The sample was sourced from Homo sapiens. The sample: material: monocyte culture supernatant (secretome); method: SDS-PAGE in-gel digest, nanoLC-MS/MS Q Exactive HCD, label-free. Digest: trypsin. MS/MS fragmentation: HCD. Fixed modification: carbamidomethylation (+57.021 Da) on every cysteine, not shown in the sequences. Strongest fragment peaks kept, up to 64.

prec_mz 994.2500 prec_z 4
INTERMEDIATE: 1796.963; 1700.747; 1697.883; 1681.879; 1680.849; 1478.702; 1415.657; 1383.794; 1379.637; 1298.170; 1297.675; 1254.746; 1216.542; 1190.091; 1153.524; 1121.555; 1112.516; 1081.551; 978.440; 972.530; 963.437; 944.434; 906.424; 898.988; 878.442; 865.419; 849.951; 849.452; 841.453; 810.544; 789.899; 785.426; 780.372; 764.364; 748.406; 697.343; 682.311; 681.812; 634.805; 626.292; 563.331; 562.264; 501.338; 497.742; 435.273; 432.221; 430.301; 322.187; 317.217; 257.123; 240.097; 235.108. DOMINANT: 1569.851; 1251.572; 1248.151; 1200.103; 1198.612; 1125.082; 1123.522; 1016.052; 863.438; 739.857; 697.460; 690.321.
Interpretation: ALHLQGQDMEQQVVFSMSFVQGEESNDKIPVALGLK via the M+1 peak
Estimated confidence: fairly confident, 90%
Elemental formula: C174H278N46O56S2
Matched intensity: 85%
Bonds covered: 25 of 35
Organism: Homo sapiens
Precursor neutral mass: 3972.971 Da (M+1 peak)
Stretches of unproven order: A1-H3, G6-Q7, G22-E23, S25-K28, P30-V31, G34-K36
Peaks accounted for:
y3	317.22
y4	430.30
y5	501.34
y7	697.46
y8	810.54
y12	1254.75
y13	1383.79
y15	1569.85
y15++	785.43
y16	1697.88
y16++	849.45
y17	1796.96
y17++	898.99
y18++	972.53
y19++	1016.05
y20++	1081.55
y21++	1125.08
y22++	1198.61
y23++	1248.15
y24++	1297.68
b3	322.19
b4	435.27
b5	563.33
b7	748.41
b8	863.44
b8++	432.22
b9++	497.74
b10	1123.52
b10++	562.26
b11	1251.57
b11++	626.29
b12	1379.64
b12++	690.32
b13	1478.70
b13++	739.86
b16++	906.42
y22-NH3++	1190.09
b12-NH3++	681.81
b14-H2O++	780.37
b17-NH3++	963.44
internal-FS	235.11
internal-QQ	257.12
b12-NH3++ M+1	682.31
y16++ M+1	849.95
y24++ M+1	1298.17